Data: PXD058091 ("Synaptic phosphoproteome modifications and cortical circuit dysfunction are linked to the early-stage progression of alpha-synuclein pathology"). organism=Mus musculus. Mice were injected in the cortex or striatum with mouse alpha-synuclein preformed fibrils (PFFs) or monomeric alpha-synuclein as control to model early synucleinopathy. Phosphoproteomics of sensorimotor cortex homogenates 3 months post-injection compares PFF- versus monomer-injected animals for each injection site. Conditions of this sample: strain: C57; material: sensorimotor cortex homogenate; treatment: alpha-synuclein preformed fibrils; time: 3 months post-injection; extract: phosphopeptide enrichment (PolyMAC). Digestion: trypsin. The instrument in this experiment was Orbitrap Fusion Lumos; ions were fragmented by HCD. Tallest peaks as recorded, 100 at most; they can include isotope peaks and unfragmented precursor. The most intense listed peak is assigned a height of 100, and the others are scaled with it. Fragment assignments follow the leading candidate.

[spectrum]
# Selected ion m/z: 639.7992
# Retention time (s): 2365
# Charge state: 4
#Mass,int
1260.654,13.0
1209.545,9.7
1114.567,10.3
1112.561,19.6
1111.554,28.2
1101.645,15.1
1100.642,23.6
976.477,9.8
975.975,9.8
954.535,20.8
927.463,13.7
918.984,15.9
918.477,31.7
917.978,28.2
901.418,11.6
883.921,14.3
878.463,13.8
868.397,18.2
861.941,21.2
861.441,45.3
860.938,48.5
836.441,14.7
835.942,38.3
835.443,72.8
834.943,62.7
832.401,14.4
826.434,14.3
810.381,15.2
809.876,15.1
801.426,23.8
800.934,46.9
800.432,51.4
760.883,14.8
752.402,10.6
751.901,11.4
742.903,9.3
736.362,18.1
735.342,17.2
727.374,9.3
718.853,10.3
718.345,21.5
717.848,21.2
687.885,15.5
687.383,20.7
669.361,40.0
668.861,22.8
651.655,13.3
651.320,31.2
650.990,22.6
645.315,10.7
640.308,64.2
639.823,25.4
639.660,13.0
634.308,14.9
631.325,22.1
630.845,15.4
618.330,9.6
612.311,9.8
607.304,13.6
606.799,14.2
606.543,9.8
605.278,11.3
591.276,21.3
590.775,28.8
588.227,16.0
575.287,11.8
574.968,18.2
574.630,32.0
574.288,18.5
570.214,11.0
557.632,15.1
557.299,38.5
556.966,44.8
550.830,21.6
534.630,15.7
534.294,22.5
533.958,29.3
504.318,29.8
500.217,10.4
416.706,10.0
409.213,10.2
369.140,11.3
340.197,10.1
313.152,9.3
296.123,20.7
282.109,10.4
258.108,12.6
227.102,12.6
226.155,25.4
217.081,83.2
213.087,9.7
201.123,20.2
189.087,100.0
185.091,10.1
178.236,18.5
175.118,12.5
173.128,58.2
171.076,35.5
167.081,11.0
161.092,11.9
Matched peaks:
y4 504.318
y9 1100.642
y9²⁺ 550.830
y10 1260.654
y10²⁺ 630.845
y11²⁺ 687.383
y12²⁺ 751.901
y13²⁺ 800.432
y13³⁺ 533.958
y14²⁺ 883.921
y15²⁺ 927.463
y16²⁺ 975.975
y16³⁺ 650.990
b2 217.081
y12-H2O²⁺ 742.903
y14-H3PO4²⁺ 834.943
y15-H3PO4²⁺ 878.463
b6-H2O 588.227
a2 189.087
int. PNK 340.197
int. PEIC(cam) 500.217
y13³⁺ M+1 534.294
y13³⁺ M+2 534.630
y16³⁺ M+1 651.320
y16³⁺ M+2 651.655
y11²⁺ M+1 687.885
y12²⁺ M+1 752.402
y13²⁺ M+1 800.934
y14-H3PO4²⁺ M+1 835.443
y14-H3PO4²⁺ M+2 835.942
y14-H3PO4²⁺ M+3 836.441
y16²⁺ M+1 976.477
y9 M+1 1101.645
Candidate sequences: {"SETSSNPSS(ph)PEIC(cam)PNKEKPFIK": "very high"}
Error: +2.4 ppm; Explained intensity: 40%; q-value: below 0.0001; Organism: Mus musculus